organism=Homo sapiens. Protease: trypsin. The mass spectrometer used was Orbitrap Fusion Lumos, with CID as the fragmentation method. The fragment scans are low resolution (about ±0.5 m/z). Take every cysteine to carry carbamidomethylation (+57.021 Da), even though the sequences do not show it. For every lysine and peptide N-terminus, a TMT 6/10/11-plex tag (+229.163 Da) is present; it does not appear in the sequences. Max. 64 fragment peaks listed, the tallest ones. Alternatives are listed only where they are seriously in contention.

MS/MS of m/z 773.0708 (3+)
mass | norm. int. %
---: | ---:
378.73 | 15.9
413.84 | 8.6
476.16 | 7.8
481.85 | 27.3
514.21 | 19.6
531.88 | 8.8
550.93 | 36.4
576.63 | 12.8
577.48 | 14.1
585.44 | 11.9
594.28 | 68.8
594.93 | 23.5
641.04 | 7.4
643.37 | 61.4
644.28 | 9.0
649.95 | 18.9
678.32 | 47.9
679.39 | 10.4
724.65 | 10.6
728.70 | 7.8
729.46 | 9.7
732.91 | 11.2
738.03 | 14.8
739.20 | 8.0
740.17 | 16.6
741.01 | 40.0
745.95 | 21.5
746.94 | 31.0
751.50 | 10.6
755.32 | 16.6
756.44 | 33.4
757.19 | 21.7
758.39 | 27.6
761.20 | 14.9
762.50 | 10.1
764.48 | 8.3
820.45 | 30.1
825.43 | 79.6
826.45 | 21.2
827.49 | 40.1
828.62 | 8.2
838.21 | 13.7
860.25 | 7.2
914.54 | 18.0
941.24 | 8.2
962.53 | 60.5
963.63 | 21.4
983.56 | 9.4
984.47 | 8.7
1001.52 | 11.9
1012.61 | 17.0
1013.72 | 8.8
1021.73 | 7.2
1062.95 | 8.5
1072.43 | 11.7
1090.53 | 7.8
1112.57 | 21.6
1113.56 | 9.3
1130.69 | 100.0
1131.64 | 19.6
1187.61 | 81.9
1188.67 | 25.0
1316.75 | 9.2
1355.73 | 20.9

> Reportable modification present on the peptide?
No.

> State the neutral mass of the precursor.
In daltons, 2316.191, from (m/z − 1.00728) × 3.

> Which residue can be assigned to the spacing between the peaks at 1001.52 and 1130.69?
Observed 129.17, residue mass 129.04, matched to glutamate (E).

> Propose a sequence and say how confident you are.
GNIELASSEPQHFTTTVTR (prob. 99%)

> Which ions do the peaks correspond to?
476.16 = y4, 481.85 = y8++, 514.21 = b3, 577.48 = y5, 585.44 = y10-H2O++, 594.28 = y10++, 643.37 = b4, 644.28 = b4 isotope, 649.95 = y11-H2O++, 678.32 = y6 or b11++, 738.03 = b12-H2O++, 745.95 = y13++, 746.94 = b12++, 756.44 = b5, 820.45 = b13++, 825.43 = y7, 826.45 = y7 isotope, 827.49 = b6, 828.62 = b6 isotope, 838.21 = y15++, 914.54 = b7, 962.53 = y8, 963.63 = y8 isotope, 983.56 = b8-H2O, 1001.52 = b8, 1012.61 = b17-H2O++, 1021.73 = b17++, 1090.53 = y9, 1112.57 = b9-H2O, 1113.56 = b9-H2O isotope, 1130.69 = b9, 1131.64 = b9 isotope, 1187.61 = y10, 1188.67 = y10 isotope, 1316.75 = y11, 1355.73 = b11

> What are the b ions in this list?
b3, b4, b5, b6, b7, b8, b9, b11, b12, b13 and b17.

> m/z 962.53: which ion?
The peak at m/z 962.53 comes from y8, that is, the last 8 residues (HFTTTVTR), charge 1+.

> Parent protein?
LIM and calponin homology domains-containing protein 1 (LIMCH1, Q9UPQ0), residues 650 to 668.